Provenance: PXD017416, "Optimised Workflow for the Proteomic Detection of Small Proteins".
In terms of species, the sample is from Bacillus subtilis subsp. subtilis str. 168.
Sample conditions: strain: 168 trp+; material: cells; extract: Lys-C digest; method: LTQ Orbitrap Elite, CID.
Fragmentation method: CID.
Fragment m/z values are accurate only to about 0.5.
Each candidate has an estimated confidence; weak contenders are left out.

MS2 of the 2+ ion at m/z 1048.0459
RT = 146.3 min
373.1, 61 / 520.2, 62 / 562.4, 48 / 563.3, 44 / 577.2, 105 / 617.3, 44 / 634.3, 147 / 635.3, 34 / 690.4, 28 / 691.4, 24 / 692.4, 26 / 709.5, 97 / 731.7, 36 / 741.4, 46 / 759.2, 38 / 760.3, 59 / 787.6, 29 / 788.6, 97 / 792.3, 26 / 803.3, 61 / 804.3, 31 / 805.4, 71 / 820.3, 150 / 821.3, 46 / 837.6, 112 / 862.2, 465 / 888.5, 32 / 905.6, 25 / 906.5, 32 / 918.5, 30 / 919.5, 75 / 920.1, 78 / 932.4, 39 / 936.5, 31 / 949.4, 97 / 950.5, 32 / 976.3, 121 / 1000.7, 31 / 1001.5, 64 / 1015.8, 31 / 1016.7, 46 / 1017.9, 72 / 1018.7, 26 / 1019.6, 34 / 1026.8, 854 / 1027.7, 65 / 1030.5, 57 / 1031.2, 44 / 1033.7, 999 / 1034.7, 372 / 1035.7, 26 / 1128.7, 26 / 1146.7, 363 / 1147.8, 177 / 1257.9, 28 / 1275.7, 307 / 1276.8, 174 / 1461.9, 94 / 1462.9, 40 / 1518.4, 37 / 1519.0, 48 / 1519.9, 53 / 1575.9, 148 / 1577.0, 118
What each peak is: b3 (373.1); b4 (520.2); y5 (562.4); b5 (577.2); b6 (634.3); b6 M+1 (635.3); y6-NH3 (692.4); y6 (709.5); y14++ (788.6); a7 (792.3); b7-NH3 (803.3); b7-NH3 M+1 (804.3); b7 (820.3); b7 M+1 (821.3); y7 (837.6); y15++ (862.2); y8-H2O (918.5); b8-NH3 (932.4); y8 (936.5); b8 (949.4); b8 M+1 (950.5); y17++ (976.3); y9-NH3 (1016.7); y9 (1033.7); y9 M+1 (1034.7); y10-H2O (1128.7); y10 (1146.7); y10 M+1 (1147.8); y11 (1275.7); y11 M+1 (1276.8); y12 (1461.9); y12 M+1 (1462.9); y14 (1575.9); y14 M+1 (1577.0)
First choice: (+43.01)-TIDFGGWELPVQFSSIKK - 0.90
Chemical formula: C98H147N23O28
Mass error: -0.6 ppm
Matched intensity: 69%
Source protein: Aminomethyltransferase (gcvT, P54378)
Organism: Bacillus subtilis
Order taken from the database: I2-D3, S14-K18